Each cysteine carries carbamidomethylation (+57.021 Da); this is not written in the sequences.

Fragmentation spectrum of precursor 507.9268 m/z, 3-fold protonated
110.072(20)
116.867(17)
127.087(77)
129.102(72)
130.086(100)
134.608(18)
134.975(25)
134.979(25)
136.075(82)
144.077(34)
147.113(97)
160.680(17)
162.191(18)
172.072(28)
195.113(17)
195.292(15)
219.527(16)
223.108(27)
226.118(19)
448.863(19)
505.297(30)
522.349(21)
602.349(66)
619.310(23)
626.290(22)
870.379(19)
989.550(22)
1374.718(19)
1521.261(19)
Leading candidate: NGLSRDYNPTASVK
ID confidence: 0.90
Modified residues: none; Monoisotopic mass: 1520.7583 Da; Error: +0.2 ppm; Explained intensity: 56%; Bonds covered: 5 of 13; Protein match: Hexokinase-1 (Hk1, P17710); Residues: 105-118; Taxon: Mus musculus; Precursor neutral mass: 1520.759 Da; Order not fixed by the main ion series: N1-G2, S4-N8, T10-V13
Fragment ions: 130.09 is y1-NH3, 147.11 is y1, 136.08 is immonium Y, 129.10 is y1-H2O, 602.35 is y6, 144.08 is a2, 505.30 is y5, 172.07 is b2, 619.31 is y11++, 626.29 is b6-NH3

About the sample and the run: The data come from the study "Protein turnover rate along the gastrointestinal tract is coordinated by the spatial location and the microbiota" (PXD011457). Species: Mus musculus. Experimental condition: fraction: SAX fraction pH 11. Proteins were cut into peptides with trypsin. The method of fragmentation was HCD.